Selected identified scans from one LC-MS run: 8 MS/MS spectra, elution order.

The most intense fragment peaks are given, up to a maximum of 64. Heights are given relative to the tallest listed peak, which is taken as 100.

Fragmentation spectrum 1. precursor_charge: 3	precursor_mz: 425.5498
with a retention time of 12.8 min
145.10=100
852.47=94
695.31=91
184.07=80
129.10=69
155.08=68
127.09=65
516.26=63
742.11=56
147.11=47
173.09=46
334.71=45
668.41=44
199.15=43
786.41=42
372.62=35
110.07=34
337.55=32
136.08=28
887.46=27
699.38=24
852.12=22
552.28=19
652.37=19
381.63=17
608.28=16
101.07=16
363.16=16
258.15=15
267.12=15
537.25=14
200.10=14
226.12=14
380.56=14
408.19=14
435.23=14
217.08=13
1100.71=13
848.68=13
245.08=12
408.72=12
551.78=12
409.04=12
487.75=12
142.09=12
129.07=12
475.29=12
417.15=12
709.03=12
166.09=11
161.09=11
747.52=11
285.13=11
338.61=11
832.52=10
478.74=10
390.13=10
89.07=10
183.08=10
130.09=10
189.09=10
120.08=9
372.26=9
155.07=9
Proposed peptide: ATAGSTSSHSLQK
Match probability: 99%
Explained peaks:
147.11 → y1
475.29 → y4
699.38 → y6
786.41 → y7
887.46 → y8
487.75 → y9++
516.26 → y10++
551.78 → y11++
173.09 → b2
129.10 → y1-H2O
130.09 → y1-NH3
258.15 → y2-NH3
435.23 → y8-H2O++
478.74 → y9-H2O++
155.08 → b2-H2O
226.12 → b3-H2O
145.10 → a2
363.16 → internal STSS
101.07 → immonium Q
110.07 → immonium H

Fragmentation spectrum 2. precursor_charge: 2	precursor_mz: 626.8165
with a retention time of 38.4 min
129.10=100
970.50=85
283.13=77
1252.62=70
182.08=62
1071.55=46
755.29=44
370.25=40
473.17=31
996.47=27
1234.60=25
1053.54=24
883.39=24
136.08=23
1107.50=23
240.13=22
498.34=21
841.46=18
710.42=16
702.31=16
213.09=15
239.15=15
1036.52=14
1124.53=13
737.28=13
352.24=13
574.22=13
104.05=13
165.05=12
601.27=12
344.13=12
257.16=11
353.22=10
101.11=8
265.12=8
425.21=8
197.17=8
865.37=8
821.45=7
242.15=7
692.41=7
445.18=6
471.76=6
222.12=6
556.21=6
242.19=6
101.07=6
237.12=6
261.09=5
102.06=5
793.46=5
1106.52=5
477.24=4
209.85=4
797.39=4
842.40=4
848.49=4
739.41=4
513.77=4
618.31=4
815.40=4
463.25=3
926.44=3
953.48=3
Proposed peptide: KQIKPDMETY
Match probability: 99%
Explained peaks:
182.08 → y1
283.13 → y2
755.29 → y6
883.39 → y7
996.47 → y8
1124.53 → y9
257.16 → b2
370.25 → b3
498.34 → b4
710.42 → b6
841.46 → b7
970.50 → b8
1071.55 → b9
265.12 → y2-H2O
737.28 → y6-H2O
865.37 → y7-H2O
1106.52 → y9-H2O
1107.50 → y9-NH3
239.15 → b2-H2O
240.13 → b2-NH3
352.24 → b3-H2O
353.22 → b3-NH3
692.41 → b6-H2O
953.48 → b8-NH3
477.24 → b8-NH3++
1053.54 → b9-H2O
101.11 → a1
618.31 → precursor-NH3++
1252.62 → precursor
213.09 → internal PD
242.15 → internal QI
242.19 → internal IK
261.09 → internal ME
344.13 → internal PDM
473.17 → internal PDME
574.22 → internal PDMET
101.07 → immonium Q
102.06 → immonium E
104.05 → immonium M
136.08 → immonium Y

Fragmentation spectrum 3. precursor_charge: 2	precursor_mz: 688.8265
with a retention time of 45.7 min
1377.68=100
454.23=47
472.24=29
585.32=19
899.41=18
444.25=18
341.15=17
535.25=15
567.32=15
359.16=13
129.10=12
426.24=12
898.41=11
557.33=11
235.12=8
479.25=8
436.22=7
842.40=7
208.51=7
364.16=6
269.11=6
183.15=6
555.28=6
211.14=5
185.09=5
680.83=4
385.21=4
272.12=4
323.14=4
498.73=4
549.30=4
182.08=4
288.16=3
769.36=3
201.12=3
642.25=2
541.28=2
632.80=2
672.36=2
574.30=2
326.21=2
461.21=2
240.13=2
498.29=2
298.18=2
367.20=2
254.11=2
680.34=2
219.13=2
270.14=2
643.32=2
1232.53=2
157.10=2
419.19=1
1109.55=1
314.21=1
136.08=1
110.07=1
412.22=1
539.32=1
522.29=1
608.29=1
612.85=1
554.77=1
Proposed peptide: KQYDPHEPISY
Match probability: 90%
Explained peaks:
182.08 → y1
269.11 → y2
479.25 → y4
608.29 → y5
842.40 → y7
535.25 → b4
769.36 → b6
898.41 → b7
554.77 → b9++
240.13 → b2-NH3
110.07 → immonium H
136.08 → immonium Y

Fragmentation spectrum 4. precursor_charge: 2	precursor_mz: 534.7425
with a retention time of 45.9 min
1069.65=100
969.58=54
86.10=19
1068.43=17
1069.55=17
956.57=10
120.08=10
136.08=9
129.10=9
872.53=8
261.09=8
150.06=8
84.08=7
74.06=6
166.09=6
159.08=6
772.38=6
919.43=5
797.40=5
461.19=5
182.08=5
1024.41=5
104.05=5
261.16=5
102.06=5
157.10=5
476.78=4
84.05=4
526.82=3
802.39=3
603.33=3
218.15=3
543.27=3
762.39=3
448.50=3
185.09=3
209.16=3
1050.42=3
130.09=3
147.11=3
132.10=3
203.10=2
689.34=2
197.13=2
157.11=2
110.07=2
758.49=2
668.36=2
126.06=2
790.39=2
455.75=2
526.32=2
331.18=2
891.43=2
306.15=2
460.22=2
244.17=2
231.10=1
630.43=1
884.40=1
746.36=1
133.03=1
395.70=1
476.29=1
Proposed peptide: SPNRSFTEM
Match probability: 90%
Explained peaks:
150.06 → y1
884.40 → y7
185.09 → b2
689.34 → b6
790.39 → b7
395.70 → b7++
919.43 → b8
460.22 → b8++
261.09 → y2-H2O
772.38 → b7-H2O
157.10 → a2
762.39 → a7
891.43 → a8
74.06 → immonium T
84.05 → immonium E-H2O
102.06 → immonium E
104.05 → immonium M
120.08 → immonium F

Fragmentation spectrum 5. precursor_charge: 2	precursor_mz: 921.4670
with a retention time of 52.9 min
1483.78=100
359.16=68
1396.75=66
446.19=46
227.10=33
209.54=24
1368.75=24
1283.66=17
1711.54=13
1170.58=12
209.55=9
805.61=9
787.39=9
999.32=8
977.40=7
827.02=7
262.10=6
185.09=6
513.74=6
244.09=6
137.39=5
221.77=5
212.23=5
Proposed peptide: LTEEASRPNTALISPEN
Match probability: 90%
Explained peaks:
262.10 → y2
359.16 → y3
446.19 → y4
787.39 → b7
1170.58 → b11
1283.66 → b12
1396.75 → b13
1483.78 → b14
244.09 → y2-H2O
1368.75 → a13
185.09 → internal SP
227.10 → internal PE

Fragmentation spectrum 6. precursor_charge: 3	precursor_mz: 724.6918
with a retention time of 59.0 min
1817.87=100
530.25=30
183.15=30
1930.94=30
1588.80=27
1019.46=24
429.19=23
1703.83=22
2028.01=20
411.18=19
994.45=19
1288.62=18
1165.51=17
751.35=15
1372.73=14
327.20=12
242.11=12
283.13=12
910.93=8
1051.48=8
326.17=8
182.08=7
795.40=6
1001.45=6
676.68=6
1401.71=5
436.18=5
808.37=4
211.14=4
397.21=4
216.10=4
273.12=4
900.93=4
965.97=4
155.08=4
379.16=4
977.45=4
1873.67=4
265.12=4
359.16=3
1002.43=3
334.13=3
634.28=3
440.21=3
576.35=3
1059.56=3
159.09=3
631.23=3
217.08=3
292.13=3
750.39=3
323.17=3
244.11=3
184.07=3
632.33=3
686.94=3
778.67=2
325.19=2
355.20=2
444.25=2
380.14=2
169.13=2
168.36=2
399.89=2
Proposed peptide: SGPINDTDANPRYKIPVEAD
Match probability: 90%
Explained peaks:
334.13 → y3
530.25 → y5
1372.73 → y12
1588.80 → y14
1703.83 → y15
1817.87 → y16
1930.94 → y17
965.97 → y17++
2028.01 → y18
676.68 → y18+++
242.11 → b3
355.20 → b4
900.93 → y16-NH3++
327.20 → a4
155.08 → internal GP
183.15 → internal PI-CO
211.14 → internal PI
217.08 → internal DT
325.19 → internal PIN
326.17 → internal PVE
397.21 → internal PVEA
440.21 → internal PIND

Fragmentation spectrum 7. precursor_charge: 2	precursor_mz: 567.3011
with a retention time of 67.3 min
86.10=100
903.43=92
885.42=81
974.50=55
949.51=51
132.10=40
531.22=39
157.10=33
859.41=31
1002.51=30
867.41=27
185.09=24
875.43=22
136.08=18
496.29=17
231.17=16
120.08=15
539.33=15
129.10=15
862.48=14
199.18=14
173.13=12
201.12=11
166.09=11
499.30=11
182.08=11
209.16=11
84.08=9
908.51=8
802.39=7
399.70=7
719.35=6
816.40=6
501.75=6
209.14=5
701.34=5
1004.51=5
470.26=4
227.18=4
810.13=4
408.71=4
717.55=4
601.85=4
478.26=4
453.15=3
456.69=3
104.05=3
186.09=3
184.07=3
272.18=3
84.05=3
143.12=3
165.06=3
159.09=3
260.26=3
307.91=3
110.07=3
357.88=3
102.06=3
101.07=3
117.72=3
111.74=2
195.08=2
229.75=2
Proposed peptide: SPSWRSTTVL
Match probability: 99%
Explained peaks:
132.10 → y1
231.17 → y2
862.48 → y7
949.51 → y8
185.09 → b2
701.34 → b6
802.39 → b7
903.43 → b8
1002.51 → b9
501.75 → b9++
885.42 → b8-H2O
157.10 → a2
875.43 → a8
974.50 → a9
173.13 → internal TV-CO
201.12 → internal TV
86.10 → immonium L/I
159.09 → immonium W

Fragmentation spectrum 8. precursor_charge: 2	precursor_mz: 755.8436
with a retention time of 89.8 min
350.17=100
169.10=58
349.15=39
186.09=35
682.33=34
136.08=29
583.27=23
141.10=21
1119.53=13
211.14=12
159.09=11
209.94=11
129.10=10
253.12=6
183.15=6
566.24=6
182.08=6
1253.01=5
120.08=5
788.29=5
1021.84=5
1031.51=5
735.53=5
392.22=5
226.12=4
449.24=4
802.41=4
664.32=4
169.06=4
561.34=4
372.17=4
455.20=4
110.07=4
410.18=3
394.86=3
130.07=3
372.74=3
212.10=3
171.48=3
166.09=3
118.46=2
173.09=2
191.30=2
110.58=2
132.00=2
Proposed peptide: GQYMPNGWQVPAY
Match probability: 99%
Explained peaks:
182.08 → y1
253.12 → y2
350.17 → y3
449.24 → y4
1031.51 → y9
186.09 → b2
349.15 → b3
169.06 → b2-NH3
141.10 → internal PA-CO
169.10 → internal PA
212.10 → internal PN
372.17 → internal GWQ
455.20 → internal PNGW
583.27 → internal PNGWQ
682.33 → internal PNGWQV
136.08 → immonium Y
159.09 → immonium W

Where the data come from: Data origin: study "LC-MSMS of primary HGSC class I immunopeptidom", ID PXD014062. Species of origin: Homo sapiens. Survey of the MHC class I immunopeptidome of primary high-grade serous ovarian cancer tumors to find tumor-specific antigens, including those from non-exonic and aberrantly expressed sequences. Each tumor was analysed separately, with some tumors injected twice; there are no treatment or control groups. Tumor homogenized in CHAPS lysis buffer; MHC class I peptides immunoprecipitated with W6/32 antibody beads, dried; nano-LC C18 56-min gradient on Q Exactive HF, data-dependent top-20 MS/MS. Sample details: material: ovarian tumor tissue; clinical group: high-grade serous ovarian carcinoma; extract: MHC class I immunoprecipitated peptides (W6/32). Protease treatment was omitted before the peptides were measured. Which instrument? Q Exactive HF.